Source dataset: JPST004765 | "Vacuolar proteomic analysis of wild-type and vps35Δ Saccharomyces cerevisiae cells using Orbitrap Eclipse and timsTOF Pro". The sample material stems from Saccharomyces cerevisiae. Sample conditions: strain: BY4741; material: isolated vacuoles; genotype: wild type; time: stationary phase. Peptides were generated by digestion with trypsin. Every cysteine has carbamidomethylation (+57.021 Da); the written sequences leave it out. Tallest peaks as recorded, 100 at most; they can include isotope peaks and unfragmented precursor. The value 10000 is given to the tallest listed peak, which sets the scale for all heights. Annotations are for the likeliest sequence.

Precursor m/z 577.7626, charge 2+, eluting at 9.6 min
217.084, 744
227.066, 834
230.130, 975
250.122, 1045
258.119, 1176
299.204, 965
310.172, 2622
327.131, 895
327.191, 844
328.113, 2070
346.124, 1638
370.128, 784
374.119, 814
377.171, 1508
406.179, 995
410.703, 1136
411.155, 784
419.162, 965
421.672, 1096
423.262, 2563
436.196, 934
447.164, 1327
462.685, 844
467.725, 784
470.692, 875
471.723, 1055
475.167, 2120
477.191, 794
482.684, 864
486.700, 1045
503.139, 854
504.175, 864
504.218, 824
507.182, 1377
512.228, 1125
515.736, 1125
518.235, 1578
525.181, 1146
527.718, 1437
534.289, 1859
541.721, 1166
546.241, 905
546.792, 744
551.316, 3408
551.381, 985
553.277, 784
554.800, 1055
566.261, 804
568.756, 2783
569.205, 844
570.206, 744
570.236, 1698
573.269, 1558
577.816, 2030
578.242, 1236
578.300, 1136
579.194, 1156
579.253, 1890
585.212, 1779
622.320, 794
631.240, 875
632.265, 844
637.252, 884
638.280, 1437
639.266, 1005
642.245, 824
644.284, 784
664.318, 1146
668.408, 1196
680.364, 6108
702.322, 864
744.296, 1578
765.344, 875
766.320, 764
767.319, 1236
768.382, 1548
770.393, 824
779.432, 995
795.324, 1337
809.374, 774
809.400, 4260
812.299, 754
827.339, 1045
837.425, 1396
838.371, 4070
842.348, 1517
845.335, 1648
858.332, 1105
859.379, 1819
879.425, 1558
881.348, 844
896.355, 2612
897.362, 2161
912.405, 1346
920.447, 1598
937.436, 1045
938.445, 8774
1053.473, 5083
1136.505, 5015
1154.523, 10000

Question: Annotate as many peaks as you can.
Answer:
- 217.084: b2
- 310.172: y2
- 328.113: b3-18
- 346.124: b3
- 374.119: internal-DEE
- 423.262: y3
- 475.167: b4
- 518.235: y8-18^2
- 534.289: y4-17
- 551.316: y4
- 568.756: prec-18^2
- 680.364: y5
- 809.400: y6
- 827.339: b7-18
- 920.447: y7-18
- 938.445: y7
- 1053.473: y8
- 1154.523: prec

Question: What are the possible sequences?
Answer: TDEEEQLYK
Estimated confidence: 0.99
Not ruled out: none in contention

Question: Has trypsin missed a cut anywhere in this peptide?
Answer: Count: 0.

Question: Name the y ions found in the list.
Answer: y2, y3, y4, y5, y6, y7 and y8.

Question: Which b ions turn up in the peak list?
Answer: b2, b3 and b4.

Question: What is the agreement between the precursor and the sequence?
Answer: The deviation from the calculated m/z of 577.7642 is -2.8 ppm.